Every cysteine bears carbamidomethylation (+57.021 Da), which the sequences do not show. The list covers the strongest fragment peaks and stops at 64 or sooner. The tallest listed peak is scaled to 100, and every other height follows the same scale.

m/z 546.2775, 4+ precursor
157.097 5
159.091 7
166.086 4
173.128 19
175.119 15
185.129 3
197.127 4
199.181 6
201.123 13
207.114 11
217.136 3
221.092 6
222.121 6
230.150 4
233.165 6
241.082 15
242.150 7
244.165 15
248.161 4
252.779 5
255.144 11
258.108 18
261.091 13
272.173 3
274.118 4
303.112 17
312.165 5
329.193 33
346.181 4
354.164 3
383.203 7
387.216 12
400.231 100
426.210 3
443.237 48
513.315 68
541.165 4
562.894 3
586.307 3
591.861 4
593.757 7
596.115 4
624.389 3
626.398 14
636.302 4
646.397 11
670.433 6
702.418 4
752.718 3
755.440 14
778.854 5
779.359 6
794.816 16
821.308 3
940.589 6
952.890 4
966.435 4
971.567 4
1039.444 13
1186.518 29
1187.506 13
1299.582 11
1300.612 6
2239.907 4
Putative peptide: YGLSDKDMEFIQELIAGPR
Probability: 0.99
Elemental formula: C97H152N24O31S
Calculated monoisotopic mass: 2181.0776 Da
Share of listed intensity explained: 59%
Residues the ladder does not order: Y1-G2, L3-D7, M8-E9
Ions assigned:
y4	400.231
y5	513.315
y3	329.193
b10	1186.518
int LS-CO	173.128
int QE	258.108
y1	175.119
y6	626.398
y7	755.440
int LS	201.123
int ME	261.091
b9	1039.444
b11	1299.582
y2-NH3	255.144
b10(2+)	593.757
int IQ	242.150
y4-NH3	383.203
b2	221.092
b7	779.359
b13(2+)	778.854
y3-NH3	312.165
int IA	185.129
y2	272.173

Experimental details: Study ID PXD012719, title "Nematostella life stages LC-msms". Species: Nematostella vectensis. The proteins were cleaved with trypsin. Tandem mass spectra were obtained on Q Exactive by means of HCD fragmentation.